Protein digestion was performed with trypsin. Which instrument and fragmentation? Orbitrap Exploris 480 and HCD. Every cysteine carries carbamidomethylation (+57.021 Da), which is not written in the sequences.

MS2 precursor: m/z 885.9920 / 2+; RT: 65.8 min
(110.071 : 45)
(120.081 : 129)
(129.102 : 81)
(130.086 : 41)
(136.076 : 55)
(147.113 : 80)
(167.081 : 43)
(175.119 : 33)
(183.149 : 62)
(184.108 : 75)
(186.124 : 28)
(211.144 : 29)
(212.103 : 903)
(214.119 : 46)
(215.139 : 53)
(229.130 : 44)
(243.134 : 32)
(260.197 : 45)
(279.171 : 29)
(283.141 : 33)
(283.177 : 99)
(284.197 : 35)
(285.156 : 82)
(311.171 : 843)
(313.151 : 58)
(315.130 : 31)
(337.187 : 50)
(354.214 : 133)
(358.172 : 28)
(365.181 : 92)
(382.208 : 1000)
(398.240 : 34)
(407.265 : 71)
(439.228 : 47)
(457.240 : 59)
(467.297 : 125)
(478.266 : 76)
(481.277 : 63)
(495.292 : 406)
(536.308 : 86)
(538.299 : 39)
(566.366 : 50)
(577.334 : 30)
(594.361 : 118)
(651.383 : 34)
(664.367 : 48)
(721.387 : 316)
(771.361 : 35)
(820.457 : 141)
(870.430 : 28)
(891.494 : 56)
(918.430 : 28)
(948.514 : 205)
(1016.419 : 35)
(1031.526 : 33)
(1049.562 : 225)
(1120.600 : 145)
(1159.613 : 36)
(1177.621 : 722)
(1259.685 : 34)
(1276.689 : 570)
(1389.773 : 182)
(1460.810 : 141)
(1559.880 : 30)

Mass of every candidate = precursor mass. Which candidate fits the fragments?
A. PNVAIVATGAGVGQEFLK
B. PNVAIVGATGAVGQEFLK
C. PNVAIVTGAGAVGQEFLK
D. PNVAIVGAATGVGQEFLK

B. Matched b and y ions: 18 for A, 22 for B, 19 for C and 20 for D.

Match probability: 98%
Peak annotations: y1 147.113; y2 260.197; y3 407.265; y4 536.308; y5 664.367; y6 721.387; y7 820.457; y8 891.494; y9 948.514; y10 1049.562; y11 1120.600; y12 1177.621; y13 1276.689; y14 1389.773; y15 1460.810; y16 1559.880; b2 212.103; b3 311.171; b4 382.208; b5 495.292; b6 594.361; b7 651.383; y1-18 129.102; y1-17 130.086; y12-18 1159.613; b4-17 365.181; b5-17 478.266; b6-17 577.334; a2 184.108; a3 283.177; a4 354.214; a5 467.297; a6 566.366; internal NV-28 186.124; internal NV 214.119; internal VAI 284.197; internal NVA 285.156; internal GQE 315.130; internal NVAI 398.240; Imm-F 120.081